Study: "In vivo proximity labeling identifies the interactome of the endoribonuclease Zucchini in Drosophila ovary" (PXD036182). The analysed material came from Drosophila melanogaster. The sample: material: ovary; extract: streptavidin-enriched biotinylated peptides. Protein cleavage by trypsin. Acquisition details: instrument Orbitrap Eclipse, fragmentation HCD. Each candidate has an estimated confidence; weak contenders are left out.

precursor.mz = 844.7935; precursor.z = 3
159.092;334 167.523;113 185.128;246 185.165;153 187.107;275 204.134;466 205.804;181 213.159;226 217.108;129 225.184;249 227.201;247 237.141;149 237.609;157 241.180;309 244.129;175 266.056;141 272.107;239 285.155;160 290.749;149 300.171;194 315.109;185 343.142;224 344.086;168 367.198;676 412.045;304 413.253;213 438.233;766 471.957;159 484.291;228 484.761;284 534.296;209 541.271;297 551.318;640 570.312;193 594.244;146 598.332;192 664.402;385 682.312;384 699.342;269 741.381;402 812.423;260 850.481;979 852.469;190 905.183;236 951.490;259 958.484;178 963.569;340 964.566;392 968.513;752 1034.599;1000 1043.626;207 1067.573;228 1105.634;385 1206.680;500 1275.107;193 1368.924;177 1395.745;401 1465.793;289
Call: LANNQSAIVGVAGMTAALWIIAYGK (very strong, 99%)
PTMs: none; Elemental formula: C115H186N30O32S; Intensity explained: 68%; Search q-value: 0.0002; Organism: Drosophila melanogaster; Precursor neutral mass: 2531.359 Da
Annotated peaks:
159.092;334(W immonium) 167.523;113(unassigned) 185.128;246(b2) 185.165;153(internal IV-CO) 187.107;275(y2-NH3) 204.134;466(y2) 205.804;181(unassigned) 213.159;226(internal IV) 217.108;129(unassigned) 225.184;249(unassigned) 227.201;247(unassigned) 237.141;149(unassigned) 237.609;157(unassigned) 241.180;309(unassigned) 244.129;175(internal TAA) 266.056;141(unassigned) 272.107;239(unassigned) 285.155;160(internal GVAG) 290.749;149(unassigned) 300.171;194(internal LW) 315.109;185(unassigned) 343.142;224(unassigned) 344.086;168(unassigned) 367.198;676(y3) 412.045;304(unassigned) 413.253;213(internal LWI) 438.233;766(y4) 471.957;159(unassigned) 484.291;228(internal ALWI) 484.761;284(unassigned) 534.296;209(y5-NH3) 541.271;297(b5) 551.318;640(y5) 570.312;193(unassigned) 594.244;146(unassigned) 598.332;192(unassigned) 664.402;385(y6) 682.312;384(b7-NH3) 699.342;269(b7) 741.381;402(unassigned) 812.423;260(b8) 850.481;979(y7) 852.469;190(y17-NH3^2) 905.183;236(unassigned) 951.490;259(b10-NH3) 958.484;178(unassigned) 963.569;340(y8) 964.566;392(y8+i) 968.513;752(b10) 1034.599;1000(y9) 1043.626;207(unassigned) 1067.573;228(b11) 1105.634;385(y10) 1206.680;500(y11) 1275.107;193(unassigned) 1368.924;177(unassigned) 1395.745;401(unassigned) 1465.793;289(y14)